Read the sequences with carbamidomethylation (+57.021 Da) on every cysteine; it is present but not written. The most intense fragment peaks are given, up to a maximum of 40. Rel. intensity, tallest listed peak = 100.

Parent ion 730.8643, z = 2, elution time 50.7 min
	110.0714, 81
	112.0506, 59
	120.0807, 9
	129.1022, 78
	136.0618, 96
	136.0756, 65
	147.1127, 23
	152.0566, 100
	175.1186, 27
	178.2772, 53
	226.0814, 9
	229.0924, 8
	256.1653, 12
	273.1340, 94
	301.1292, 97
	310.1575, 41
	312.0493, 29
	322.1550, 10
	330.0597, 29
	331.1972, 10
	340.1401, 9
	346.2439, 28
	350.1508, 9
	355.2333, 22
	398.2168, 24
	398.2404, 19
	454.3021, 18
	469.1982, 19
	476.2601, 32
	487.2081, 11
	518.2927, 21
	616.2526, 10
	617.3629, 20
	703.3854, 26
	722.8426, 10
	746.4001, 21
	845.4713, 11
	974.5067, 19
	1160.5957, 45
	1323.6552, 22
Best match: HYWEVEVGDKAK
Confidence in the match: very high, 99%
Modifications: none
Share of listed intensity explained: 52%
Bonds covered: 9 of 11
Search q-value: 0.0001
Organism: Mus musculus
Observed mass: 1459.714 Da
Residues whose order the peaks leave open: G8-D9, K10-A11
Annotation:
y1	147.1127
y3	346.2439
y5	518.2927
y6	617.3629
y7	746.4001
y8	845.4713
y9	974.5067
y10	1160.5957
y11	1323.6552
b2	301.1292
b3	487.2081
b4	616.2526
y1-H2O	129.1022
b3-H2O	469.1982
a2	273.1340
internal YW-CO	322.1550
internal YW	350.1508
immonium H	110.0714
immonium Y	136.0756

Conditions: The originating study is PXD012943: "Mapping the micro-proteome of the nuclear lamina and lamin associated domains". The sample originates from Mus musculus. The digest was prepared with trypsin. The measurements used LTQ Orbitrap as the mass spectrometer and HCD for fragmentation.